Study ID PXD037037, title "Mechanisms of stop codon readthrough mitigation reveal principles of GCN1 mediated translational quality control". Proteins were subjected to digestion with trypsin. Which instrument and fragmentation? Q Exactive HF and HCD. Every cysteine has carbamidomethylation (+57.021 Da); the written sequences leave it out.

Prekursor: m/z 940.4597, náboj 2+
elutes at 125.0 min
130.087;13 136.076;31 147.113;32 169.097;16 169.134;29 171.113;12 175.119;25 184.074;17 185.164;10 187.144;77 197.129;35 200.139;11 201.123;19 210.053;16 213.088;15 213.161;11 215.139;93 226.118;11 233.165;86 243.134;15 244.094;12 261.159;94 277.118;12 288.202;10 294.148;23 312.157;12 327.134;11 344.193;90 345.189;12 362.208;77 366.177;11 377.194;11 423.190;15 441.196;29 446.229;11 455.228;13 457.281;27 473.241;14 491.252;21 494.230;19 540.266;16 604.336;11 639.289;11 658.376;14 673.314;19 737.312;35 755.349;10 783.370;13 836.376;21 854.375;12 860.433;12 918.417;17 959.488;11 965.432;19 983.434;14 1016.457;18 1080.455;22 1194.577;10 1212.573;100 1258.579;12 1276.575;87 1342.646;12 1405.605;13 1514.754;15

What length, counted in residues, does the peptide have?
Residue count: 16.

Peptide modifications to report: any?
Yes, as follows: oxidation on M15.

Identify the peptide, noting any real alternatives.
FITLEPVDEVNEAEM(ox)K
Confidence: 99%

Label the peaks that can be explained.
| m/z | ion |
|---|---|
| 147.11 | y1+ |
| 294.15 | y2+ |
| 423.19 | y3+ |
| 494.23 | y4+ |
| 737.31 | y6+ |
| 836.38 | y7+ |
| 965.43 | y8+ |
| 1080.46 | y9+ |
| 1276.58 | y11+ |
| 1405.61 | y12+ |
| 261.16 | b2+ |
| 362.21 | b3+ |
| 604.34 | b5+ |
| 130.09 | y1-NH3+ |
| 277.12 | y2-NH3+ |
| 673.31 | y6-CH4SO+ |
| 1016.46 | y9-CH4SO+ |
| 1212.57 | y11-CH4SO+ |
| 344.19 | b3-H2O+ |
| 457.28 | b4-H2O+ |
| 233.17 | a2+ |
| 169.13 | int. PV-CO |
| 187.14 | int. IT-CO |
| 197.13 | int. PV |
| 215.14 | int. IT |
| 243.13 | int. LE |
| 244.09 | int. NE |
| 312.16 | int. PVD |
| 441.20 | int. EPVD |
| 540.27 | int. PVDEV |

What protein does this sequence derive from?
Phosphoethanolamine N-methyltransferase 1 (pmt-1, Q23552, Caenorhabditis elegans), residues 409 to 424.

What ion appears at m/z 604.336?
Peak at m/z 604.336, assigned b5+: the first 5 residues (FITLE), charge 1+.